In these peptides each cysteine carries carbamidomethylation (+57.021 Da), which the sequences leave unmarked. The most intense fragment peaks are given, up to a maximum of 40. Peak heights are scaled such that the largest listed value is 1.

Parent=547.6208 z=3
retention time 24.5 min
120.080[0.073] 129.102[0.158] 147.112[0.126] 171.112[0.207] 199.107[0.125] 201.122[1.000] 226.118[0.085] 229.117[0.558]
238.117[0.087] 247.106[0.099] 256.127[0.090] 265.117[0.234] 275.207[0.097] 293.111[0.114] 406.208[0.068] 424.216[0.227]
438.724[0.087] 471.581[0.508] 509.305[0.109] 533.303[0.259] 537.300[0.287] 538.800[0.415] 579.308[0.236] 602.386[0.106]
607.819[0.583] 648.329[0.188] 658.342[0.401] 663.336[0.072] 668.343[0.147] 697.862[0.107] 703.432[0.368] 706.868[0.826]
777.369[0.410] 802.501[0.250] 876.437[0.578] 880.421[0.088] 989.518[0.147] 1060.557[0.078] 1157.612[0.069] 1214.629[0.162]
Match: VEPTGPAIVEDERTK [99%]
Elemental formula: C70H117N19O26; Theoretical neutral mass: 1639.8417 Da; Intensity explained: 77%; Bond coverage: 11 of 14; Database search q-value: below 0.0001; Protein: Probable 26S proteasome regulatory subunit 10B (rpt-4, O17071); Order not shown by the fragments: V1-E2, E12-T14
Peak identities: 129.102 is y1-H2O; 147.112 is y1; 171.112 is internal PT-CO; 199.107 is internal PT; 201.122 is a2; 226.118 is internal GPA; 229.117 is b2; 238.117 is internal PTG-H2O; 256.127 is internal PTG; 424.216 is internal PTGPA; 438.724 is y7++; 471.581 is y13+++; 533.303 is y4; 537.300 is internal PTGPAI; 579.308 is y10++; 607.819 is y11++; 648.329 is y5; 658.342 is y12++; 697.862 is y13-H2O++; 706.868 is y13++; 777.369 is y6; 876.437 is y7; 989.518 is y8; 1060.557 is y9; 1157.612 is y10; 1214.629 is y11

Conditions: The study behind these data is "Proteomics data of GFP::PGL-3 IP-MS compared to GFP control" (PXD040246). Sample source (organism): Caenorhabditis elegans. Experimental condition: material: embryos; treatment: heat stress (26 °C); extract: GFP-Trap immunoprecipitation. Digestion enzyme: trypsin. Spectra were recorded on Orbitrap Exploris 480 using HCD fragmentation.